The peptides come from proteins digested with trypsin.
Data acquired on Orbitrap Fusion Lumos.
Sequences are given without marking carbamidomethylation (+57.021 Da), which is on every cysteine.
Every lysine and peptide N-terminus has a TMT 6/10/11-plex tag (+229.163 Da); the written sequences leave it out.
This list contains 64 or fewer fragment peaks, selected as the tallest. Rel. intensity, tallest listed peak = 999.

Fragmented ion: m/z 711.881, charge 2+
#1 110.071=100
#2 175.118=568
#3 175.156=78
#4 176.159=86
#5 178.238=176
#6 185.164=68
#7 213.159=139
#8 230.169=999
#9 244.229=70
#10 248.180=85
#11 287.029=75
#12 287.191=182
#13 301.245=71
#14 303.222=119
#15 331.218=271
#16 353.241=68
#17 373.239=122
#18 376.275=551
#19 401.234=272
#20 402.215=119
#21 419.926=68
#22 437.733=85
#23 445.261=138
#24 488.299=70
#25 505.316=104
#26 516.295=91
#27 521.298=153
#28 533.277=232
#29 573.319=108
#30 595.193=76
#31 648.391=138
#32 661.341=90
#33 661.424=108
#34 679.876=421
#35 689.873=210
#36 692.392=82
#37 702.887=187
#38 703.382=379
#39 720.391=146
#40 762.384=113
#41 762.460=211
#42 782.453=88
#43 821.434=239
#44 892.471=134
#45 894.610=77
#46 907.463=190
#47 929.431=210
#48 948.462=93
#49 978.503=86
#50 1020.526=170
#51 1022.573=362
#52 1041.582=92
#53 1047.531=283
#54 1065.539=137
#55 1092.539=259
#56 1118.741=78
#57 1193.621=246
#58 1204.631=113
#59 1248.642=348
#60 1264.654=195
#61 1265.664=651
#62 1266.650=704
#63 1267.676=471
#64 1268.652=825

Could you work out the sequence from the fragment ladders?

Neutral precursor mass: 1421.747 Da, from m/z 711.881 at charge 2+.

Series: y; read from: C-terminus; start: water plus a proton (19.018):
y1 175.118: +156.100 = R
y? 703.382: +528.264 = an unassigned stretch
y? 907.463: +204.081 = a gap that may be F + G (this step gives no order)
y? 978.503: +71.040 = A
y? 1092.539: +114.036 = N
Delta mass, final y ion to intact peptide (MH+): 330.22 = T with the terminal +229.16

From the N-terminus, the b series, with one proton (1.007) as its origin:
b1 331.218: +330.211 = T with the terminal +229.16
b2 445.261: +114.043 = N
b3 516.295: +71.034 = A
b4 573.319: +57.024 = G
b5 720.391: +147.072 = F
b6 821.434: +101.043 = T
b7 892.471: +71.037 = A
b8 1020.526: +128.055 = Q
b10 1248.642: +228.116 = a gap that may be D + L/I, or E + V (this step gives no order)
Step from the last b ion to MH+ less water: 156.10 = R

These steps get as far as TNAGFTAQ[228.116]R, leaving the gaps open.

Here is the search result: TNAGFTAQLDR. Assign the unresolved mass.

- LD: calculated 228.111, observed 228.116
Total: 1421.747 Da calculated, 1421.747 Da from the precursor.

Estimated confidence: firm, 99%
Interpreted peaks: y1+ (175.118); y6+ (703.382); y8+ (907.463); y9+ (978.503); y10+ (1092.539); b1+ (331.218); b2+ (445.261); b3+ (516.295); b4+ (573.319); b5+ (720.391); b6+ (821.434); b7+ (892.471); b8+ (1020.526); b10+ (1248.642); a1+ (303.222); a3+ (488.299); a5+ (692.392); precursor-H2O++ (702.887); intact tag (230.169)